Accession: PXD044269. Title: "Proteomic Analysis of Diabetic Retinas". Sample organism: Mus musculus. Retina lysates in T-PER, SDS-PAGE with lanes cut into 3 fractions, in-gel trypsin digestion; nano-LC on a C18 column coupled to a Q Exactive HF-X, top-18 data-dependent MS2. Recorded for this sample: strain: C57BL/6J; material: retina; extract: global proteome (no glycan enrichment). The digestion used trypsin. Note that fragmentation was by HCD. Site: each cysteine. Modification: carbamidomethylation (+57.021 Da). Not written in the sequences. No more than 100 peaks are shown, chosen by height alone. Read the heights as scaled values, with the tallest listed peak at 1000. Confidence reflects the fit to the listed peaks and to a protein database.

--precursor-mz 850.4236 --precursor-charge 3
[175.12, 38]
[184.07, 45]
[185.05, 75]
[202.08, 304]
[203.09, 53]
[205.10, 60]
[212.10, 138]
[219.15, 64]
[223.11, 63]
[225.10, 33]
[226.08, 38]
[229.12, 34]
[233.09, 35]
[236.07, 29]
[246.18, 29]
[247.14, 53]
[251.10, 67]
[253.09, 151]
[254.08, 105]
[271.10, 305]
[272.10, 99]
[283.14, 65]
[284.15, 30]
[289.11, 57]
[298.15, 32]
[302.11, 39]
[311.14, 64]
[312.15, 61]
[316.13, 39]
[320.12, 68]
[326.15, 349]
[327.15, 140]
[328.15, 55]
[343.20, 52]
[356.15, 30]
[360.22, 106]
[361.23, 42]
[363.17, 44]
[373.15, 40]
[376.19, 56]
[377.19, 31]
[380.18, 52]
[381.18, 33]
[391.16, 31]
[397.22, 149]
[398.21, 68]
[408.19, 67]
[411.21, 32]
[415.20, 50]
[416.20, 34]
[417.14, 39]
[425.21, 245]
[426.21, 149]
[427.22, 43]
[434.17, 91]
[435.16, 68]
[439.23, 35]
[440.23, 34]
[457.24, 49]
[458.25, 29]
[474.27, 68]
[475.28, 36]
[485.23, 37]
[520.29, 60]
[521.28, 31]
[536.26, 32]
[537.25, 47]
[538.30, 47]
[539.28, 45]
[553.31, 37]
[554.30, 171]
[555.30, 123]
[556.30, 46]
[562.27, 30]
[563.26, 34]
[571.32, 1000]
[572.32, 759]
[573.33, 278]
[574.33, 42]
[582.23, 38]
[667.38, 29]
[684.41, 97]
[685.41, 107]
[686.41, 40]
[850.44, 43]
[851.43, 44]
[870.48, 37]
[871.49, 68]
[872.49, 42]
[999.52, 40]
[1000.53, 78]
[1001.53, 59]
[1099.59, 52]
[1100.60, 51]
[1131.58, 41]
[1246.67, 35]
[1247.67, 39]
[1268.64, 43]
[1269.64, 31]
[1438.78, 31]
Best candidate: TMSAQIEGGVHGLHSYTFLPFTR
Certainty: 90%
Mods: none
Monoisotopic mass: 2548.2533 Da
Matched intensity: 6%
Cleavages seen: 7 of 22
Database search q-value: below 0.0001
Species: Mus musculus
Peak annotations: 175.12 -> y1, 520.29 -> y4, 1131.58 -> y9, 1268.64 -> y10, 233.09 -> b2, 320.12 -> b3, 391.16 -> b4, 302.11 -> b3-H2O, 373.15 -> b4-H2O, 205.10 -> a2, 363.17 -> a4, 1269.64 -> y10+i
Looks chimeric with: NSSYFVEWIPNNVK (2+, m/z 848.92): 202.08 -> b2, 246.18 -> y2, 289.11 -> b3, 360.22 -> y3, 571.32 -> y5, 870.48 -> y7, 999.52 -> y8